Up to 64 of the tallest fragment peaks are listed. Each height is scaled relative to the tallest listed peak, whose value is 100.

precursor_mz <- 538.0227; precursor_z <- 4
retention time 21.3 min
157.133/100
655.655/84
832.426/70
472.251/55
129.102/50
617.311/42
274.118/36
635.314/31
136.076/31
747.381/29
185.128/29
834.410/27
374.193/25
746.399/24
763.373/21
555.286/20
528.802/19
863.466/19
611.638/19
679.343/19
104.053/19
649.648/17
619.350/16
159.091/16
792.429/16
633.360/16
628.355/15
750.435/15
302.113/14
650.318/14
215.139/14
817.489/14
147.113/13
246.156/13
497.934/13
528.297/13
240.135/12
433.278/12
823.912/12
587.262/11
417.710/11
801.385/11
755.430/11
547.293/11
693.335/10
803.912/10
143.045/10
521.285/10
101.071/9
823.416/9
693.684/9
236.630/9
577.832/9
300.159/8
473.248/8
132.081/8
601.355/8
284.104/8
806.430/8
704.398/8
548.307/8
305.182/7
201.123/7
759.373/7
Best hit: ALDWGDSRQEKALMDKSAK [secure, 99%]
Bonds covered: 12 of 18; Stretches of unproven order: A1-L2, S7-K11, S17-A18
Identified fragments:
157.133/100 = a2
655.655/84 = y17³⁺
832.426/70 = y15²⁺
472.251/55 = unknown
129.102/50 = y1-H2O
617.311/42 = y16³⁺
274.118/36 = DW-CO internal
635.314/31 = unknown
136.076/31 = unknown
747.381/29 = unknown
185.128/29 = b2
834.410/27 = unknown
374.193/25 = unknown
746.399/24 = y13²⁺
763.373/21 = unknown
555.286/20 = y15³⁺
528.802/19 = unknown
863.466/19 = y8
611.638/19 = unknown
679.343/19 = y6
104.053/19 = M immonium
649.648/17 = unknown
619.350/16 = unknown
159.091/16 = W immonium
792.429/16 = y7
633.360/16 = unknown
628.355/15 = unknown
750.435/15 = unknown
302.113/14 = DW internal
650.318/14 = unknown
215.139/14 = unknown
817.489/14 = unknown
147.113/13 = y1
246.156/13 = unknown
497.934/13 = y13³⁺
528.297/13 = unknown
240.135/12 = unknown
433.278/12 = y4
823.912/12 = y15-NH3²⁺
587.262/11 = unknown
417.710/11 = unknown
801.385/11 = b14²⁺
755.430/11 = unknown
547.293/11 = unknown
693.335/10 = unknown
803.912/10 = y14²⁺
143.045/10 = unknown
521.285/10 = unknown
101.071/9 = Q immonium
823.416/9 = y15-H2O²⁺
693.684/9 = unknown
236.630/9 = unknown
577.832/9 = unknown
300.159/8 = b3
473.248/8 = unknown
132.081/8 = unknown
601.355/8 = unknown
284.104/8 = unknown
806.430/8 = unknown
704.398/8 = unknown
548.307/8 = y5
305.182/7 = y3
201.123/7 = y2-NH3
759.373/7 = unknown

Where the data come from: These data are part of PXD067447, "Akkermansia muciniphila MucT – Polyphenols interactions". The sample analysed here came from Akkermansia muciniphila ATCC BAA-835. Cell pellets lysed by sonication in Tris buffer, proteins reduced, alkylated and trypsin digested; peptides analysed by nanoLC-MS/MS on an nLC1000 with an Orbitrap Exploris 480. Experimental condition: strain: MucT (ATCC BAA-835); material: cells; medium: basal medium; treatment: vehicle control; time: 21 h. Proteins were subjected to digestion with trypsin. Fragmentation: HCD; instrument: Orbitrap Exploris 480.